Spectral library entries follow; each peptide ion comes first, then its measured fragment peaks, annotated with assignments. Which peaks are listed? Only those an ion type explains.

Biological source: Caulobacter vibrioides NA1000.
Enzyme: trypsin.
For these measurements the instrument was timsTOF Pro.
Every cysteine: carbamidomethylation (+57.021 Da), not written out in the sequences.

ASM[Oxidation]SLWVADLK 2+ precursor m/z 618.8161
300.154  10 internal-ADL
330.148  10 internal-M[Oxidation]SL-H2O
348.160  12 internal-M[Oxidation]SL
446.260  38 y4
457.758  10 y8-NH3++
488.219  16 b5-H2O
583.306  17 y10++
731.409  100 y6
844.495  17 y7
931.520  75 y8
1078.555  13 y9
Assignment confidence: firm, 99%

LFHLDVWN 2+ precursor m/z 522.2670
302.111  11 y2-NH3
366.178  15 internal-HLD
398.220  14 b3
511.306  6 b4
514.268  7 internal-LDVW
626.331  57 b5
697.406  21 a6
707.390  9 b6-H2O
725.396  100 b6
883.485  7 a7
911.484  8 b7
Assignment confidence: firm, 99%

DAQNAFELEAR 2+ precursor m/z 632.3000
243.107  4 internal-QN
246.155  8 y2
297.118  6 b3-H2O
315.130  10 b3
375.198  16 y3
412.146  7 b4-NH3
429.174  12 b4
483.184  9 b5-NH3
488.283  28 y4
500.210  36 b5
530.265  21 y9-H2O++
566.275  4 y10-NH3++
599.315  6 y5-H2O
617.325  68 y5
647.284  4 b6
764.394  100 y6
835.430  46 y7
932.447  10 y8-NH3
949.471  61 y8
1060.504  8 y9-NH3
1077.531  14 y9
Assignment confidence: firm, 99%

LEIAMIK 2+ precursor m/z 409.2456
215.138  32 a2
243.134  22 b2
260.195  15 y2
316.168  29 internal-IAM
391.237  39 y3
399.261  8 a4
427.258  6 b4
445.212  33 internal-EIAM
462.274  77 y4
575.359  100 y5
704.402  61 y6
Assignment confidence: firm, 99%